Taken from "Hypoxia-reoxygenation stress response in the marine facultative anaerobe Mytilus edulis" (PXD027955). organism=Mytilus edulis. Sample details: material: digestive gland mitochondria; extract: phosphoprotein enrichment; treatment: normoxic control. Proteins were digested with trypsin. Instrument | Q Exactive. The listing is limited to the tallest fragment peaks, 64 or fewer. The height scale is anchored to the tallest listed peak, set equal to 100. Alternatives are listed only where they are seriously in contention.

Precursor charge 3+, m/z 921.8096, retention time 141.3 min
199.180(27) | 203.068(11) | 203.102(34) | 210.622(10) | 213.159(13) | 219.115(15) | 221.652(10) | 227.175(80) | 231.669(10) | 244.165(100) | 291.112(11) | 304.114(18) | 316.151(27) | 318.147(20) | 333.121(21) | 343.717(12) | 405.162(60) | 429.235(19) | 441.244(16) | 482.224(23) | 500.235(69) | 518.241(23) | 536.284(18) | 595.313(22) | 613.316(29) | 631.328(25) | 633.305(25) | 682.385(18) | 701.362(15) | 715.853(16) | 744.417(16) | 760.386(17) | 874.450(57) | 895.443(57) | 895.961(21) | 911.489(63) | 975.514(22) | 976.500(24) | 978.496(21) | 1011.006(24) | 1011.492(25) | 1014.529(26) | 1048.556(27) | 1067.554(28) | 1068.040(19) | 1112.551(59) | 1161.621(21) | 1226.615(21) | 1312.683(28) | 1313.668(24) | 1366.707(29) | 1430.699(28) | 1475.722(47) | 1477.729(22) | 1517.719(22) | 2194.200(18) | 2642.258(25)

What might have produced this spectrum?
TTSDLLIVMSNLYSLHTGALQM[Oxidation]NPK, confident, 98%

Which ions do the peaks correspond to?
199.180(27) n/a | 203.068(11) n/a | 203.102(34) b2 | 210.622(10) n/a | 213.159(13) n/a | 219.115(15) n/a | 221.652(10) n/a | 227.175(80) n/a | 231.669(10) n/a | 244.165(100) y2 | 291.112(11) n/a | 304.114(18) internal-TSD | 316.151(27) internal-SDL | 318.147(20) internal-VMS | 333.121(21) internal-MSN | 343.717(12) n/a | 405.162(60) b4 | 429.235(19) internal-SDLL | 441.244(16) y4-CH4SO | 482.224(23) n/a | 500.235(69) b5-H2O | 518.241(23) b5 | 536.284(18) n/a | 595.313(22) n/a | 613.316(29) y11++ | 631.328(25) b6 | 633.305(25) y5 | 682.385(18) y6-CH4SO | 701.362(15) n/a | 715.853(16) n/a | 744.417(16) b7 | 760.386(17) n/a | 874.450(57) y8 | 895.443(57) y16++ | 895.961(21) n/a | 911.489(63) y9-CH4SO | 975.514(22) n/a | 976.500(24) n/a | 978.496(21) n/a | 1011.006(24) n/a | 1011.492(25) n/a | 1014.529(26) n/a | 1048.556(27) y10-CH4SO | 1067.554(28) n/a | 1068.040(19) n/a | 1112.551(59) y10 | 1161.621(21) n/a | 1226.615(21) n/a | 1312.683(28) y12 | 1313.668(24) n/a | 1366.707(29) n/a | 1430.699(28) n/a | 1475.722(47) y13 | 1477.729(22) n/a | 1517.719(22) n/a | 2194.200(18) n/a | 2642.258(25) n/a